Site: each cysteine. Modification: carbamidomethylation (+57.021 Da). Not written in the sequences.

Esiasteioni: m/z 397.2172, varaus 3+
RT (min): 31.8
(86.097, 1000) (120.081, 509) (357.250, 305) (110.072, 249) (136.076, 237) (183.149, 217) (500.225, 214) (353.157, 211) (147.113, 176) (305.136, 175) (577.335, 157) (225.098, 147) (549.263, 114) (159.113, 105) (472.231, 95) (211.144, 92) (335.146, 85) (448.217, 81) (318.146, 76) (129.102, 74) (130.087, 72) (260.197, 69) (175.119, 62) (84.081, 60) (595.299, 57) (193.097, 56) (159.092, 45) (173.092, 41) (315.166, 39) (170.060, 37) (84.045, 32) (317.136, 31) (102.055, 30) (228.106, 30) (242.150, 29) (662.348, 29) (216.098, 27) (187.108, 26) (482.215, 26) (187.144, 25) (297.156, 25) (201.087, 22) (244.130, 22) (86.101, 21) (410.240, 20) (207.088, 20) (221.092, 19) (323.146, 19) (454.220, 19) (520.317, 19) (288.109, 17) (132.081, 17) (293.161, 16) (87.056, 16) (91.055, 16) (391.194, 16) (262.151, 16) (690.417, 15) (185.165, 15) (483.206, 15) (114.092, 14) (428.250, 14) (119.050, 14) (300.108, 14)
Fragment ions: y1 147.113 | y2 260.197 | y3 357.250 | y4 520.317 | y5 577.335 | y6 690.417 | b2 225.098 | b3 353.157 | b4 500.225 | y1-18 129.102 | y1-17 130.087 | b2-18 207.088 | b3-18 335.146 | b4-18 482.215 | b5-18 595.299 | a4 472.231 | internal PI-28 183.149 | internal GY-28 193.097 | internal PI 211.144 | internal SQ 216.098 | internal GY 221.092 | internal GYP 318.146 | imm. Q-17 84.045 | imm. K-17 84.081 | imm. L/I 86.097 | imm. H 110.072 | imm. F 120.081 | imm. Y 136.076
Best candidate: HSQFIGYPIK
Match confidence: 99%
Modified residues: none
Elemental formula: C57H84N14O14
Calculated monoisotopic mass: 1188.6291 Da
Precursor error: +0.5 ppm
Bond coverage: 8 of 9
Observed mass: 1188.630 Da
Order not shown by the fragments: H1-S2

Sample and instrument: The protease here was trypsin. Precursors were fragmented using HCD.